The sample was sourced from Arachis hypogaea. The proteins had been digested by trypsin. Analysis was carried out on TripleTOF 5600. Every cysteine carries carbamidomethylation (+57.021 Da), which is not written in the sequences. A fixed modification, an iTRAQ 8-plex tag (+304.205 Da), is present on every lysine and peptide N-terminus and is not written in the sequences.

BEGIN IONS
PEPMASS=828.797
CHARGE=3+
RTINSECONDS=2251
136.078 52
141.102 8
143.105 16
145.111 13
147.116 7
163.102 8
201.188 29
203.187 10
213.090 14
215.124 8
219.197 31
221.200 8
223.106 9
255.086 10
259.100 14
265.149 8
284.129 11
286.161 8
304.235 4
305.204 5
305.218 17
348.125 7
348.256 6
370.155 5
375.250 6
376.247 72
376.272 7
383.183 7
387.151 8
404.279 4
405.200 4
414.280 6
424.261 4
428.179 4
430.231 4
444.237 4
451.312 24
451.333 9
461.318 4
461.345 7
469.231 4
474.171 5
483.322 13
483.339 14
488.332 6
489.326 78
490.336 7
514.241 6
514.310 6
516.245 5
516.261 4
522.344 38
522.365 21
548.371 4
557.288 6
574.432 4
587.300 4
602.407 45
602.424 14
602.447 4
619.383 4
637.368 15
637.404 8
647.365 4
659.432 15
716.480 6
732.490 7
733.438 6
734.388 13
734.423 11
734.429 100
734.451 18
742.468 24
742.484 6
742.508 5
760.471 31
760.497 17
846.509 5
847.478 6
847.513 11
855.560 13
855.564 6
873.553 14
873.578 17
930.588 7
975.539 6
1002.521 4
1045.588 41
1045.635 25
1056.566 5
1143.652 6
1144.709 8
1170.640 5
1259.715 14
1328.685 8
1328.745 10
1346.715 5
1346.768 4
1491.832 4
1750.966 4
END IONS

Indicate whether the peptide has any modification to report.
None to report.

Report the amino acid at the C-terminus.
Residue: lysine (K).

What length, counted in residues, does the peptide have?
Number of residues: 18.

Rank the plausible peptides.
AIIGTIGDVDSYQLPDAK (confidence 99%)

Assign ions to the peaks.
imm. Y at 136.078 | a1 at 348.256 | b1 at 376.247 | internal GDVD at 387.151 | y5^2 at 424.261 | y1 at 451.312 | a2 at 461.345 | b2 at 489.326 | y2 at 522.365 | a3 at 574.432 | b3 at 602.424 | y3-H2O at 619.383 | b4 at 659.432 | a5 at 732.490 | y4 at 734.429 | b5-H2O at 742.484 | b5 at 760.497 | y5 at 847.513 | b6-H2O at 855.560 | b6 at 873.578 | b7 at 930.588 | b8 at 1045.635 | b9 at 1144.709 | b10 at 1259.715 | b11-H2O at 1328.745 | b11 at 1346.768 | b14 at 1750.966

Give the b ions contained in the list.
b1, b2, b3, b4, b5, b6, b7, b8, b9, b10, b11 and b14.

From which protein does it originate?
Peptidase M16C associated domain-containing protein (Ahy_A09g044769, A0A445BKQ6), residues 995 to 1012; number of other genes with the same peptide: 1.

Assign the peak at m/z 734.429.
That's y4 at m/z 734.429, in other words the last 4 residues (PDAK), charge 1+.